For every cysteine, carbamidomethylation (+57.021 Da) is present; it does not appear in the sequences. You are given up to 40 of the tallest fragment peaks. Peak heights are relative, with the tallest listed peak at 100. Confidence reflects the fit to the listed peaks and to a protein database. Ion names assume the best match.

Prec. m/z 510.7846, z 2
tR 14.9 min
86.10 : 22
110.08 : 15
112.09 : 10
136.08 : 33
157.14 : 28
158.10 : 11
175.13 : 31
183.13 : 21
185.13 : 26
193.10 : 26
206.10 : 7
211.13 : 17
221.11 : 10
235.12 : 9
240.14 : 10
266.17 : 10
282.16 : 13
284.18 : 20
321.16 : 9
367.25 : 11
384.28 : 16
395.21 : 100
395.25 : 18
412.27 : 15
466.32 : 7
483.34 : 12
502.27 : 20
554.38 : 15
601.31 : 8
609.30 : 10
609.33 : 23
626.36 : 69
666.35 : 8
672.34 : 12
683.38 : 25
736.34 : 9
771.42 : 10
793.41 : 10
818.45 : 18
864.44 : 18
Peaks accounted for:
395.21	y_3
609.30	y_5
793.41	y_7
864.44	y_8
412.27	b_4
626.36	b_6
683.38	b_7
395.25	b_4-NH3
609.33	b_6-NH3
666.35	b_7-NH3
502.27	parent-NH3^2+
Top candidate: RAAIVDGYR (99%)
Chemical formula: C44H73N15O13 | Calculated mass: 1019.5512 Da | Precursor error: +3.3 ppm | Share of listed intensity explained: 41% | Bonds covered: 5 of 8 | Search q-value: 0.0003 | Order taken from the database: A3-I4, V5-D6, Y8-R9

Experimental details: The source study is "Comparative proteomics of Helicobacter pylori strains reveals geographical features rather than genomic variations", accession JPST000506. The sample: organism: Helicobacter pylori. Peptides were generated by digestion with trypsin.